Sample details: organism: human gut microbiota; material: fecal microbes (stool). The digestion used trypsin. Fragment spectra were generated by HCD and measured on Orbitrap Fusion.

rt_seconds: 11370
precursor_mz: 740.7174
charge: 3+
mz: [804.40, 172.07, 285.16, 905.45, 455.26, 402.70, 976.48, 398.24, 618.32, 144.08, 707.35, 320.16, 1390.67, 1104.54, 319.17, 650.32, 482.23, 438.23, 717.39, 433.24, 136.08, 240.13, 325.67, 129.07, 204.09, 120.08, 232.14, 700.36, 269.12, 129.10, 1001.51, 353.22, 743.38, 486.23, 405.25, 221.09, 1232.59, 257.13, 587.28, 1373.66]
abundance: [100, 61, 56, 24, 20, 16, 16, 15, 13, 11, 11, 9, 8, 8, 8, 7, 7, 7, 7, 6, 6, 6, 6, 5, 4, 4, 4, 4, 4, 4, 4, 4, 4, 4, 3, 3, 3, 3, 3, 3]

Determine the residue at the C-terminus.
Residue: arginine (R).

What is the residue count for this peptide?
21 residues.

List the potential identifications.
[Carbamyl]-QIIGYVIGTQQATPGPAYSGR 90%

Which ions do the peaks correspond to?
imm Y 136.08, a1+ 144.08, b1+ 172.07, int(GY) 221.09, y2+ 232.14, int(QQ) 257.13, b2+ 285.16, y3+ 319.17, int(GYV) 320.16, y6++ 325.67, b3+ 398.24, y8++ 402.70, int(IGYV) 433.24, b4-NH3+ 438.23, b4+ 455.26, y4+ 482.23, int(PGPAY) 486.23, b5+ 618.32, y6+ 650.32, b6-NH3+ 700.36, y7+ 707.35, b6+ 717.39, y15-H2O++ 743.38, y8+ 804.40, y9+ 905.45, y10+ 976.48, y11+ 1104.54, y14+ 1390.67

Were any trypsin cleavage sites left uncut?
The peptide contains none.

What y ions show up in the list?
y2, y3, y4, y6, y7, y8, y9, y10, y11 and y14.